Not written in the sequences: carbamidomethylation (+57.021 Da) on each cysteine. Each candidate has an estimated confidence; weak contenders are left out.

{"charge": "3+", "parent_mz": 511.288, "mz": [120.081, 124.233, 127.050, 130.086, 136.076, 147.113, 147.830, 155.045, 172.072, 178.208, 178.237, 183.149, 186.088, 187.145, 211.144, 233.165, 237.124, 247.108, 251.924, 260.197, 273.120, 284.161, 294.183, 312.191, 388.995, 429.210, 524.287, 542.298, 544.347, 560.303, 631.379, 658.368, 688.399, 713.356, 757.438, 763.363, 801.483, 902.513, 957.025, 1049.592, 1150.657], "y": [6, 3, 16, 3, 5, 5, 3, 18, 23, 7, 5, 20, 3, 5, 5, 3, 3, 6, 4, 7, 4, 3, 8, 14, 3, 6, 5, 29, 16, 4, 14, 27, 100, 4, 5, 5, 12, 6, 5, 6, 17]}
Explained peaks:
147.113	y1+
260.197	y2+
544.347	y5+
631.379	y6+
688.399	y7+
801.483	y8+
1049.592	y10+
1150.657	y11+
172.072	b2+
130.086	y1-NH3+
155.045	b2-NH3+
713.356	b7-H2O+
183.149	int PL-CO
186.088	int GQ
211.144	int PL
273.120	int SGQ
294.183	int PLT-H2O
312.191	int PLT
120.081	imm F
Putative IDs:
1. GNPLTFTLGSGQVIK | 0.99
PTMs: none | Molecular formula: C69H114N18O21 | Monoisotopic mass: 1530.8406 Da | Order not fixed by the main ion series: G1-N2, P3-L4, F6-T7, G11-V13

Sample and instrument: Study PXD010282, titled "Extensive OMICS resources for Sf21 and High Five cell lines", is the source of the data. The study's record names Spodoptera frugiperda and Trichoplusia ni. Sample details: strain: High Five; material: cells; extract: tryptic peptides, high pH reversed-phase prefractionated; method: MaxQuant Andromeda peak list, HCD FTMS. Protease used: trypsin. Peaks come from MaxQuant's processed lists, in which most multiply charged fragments are given as 1+.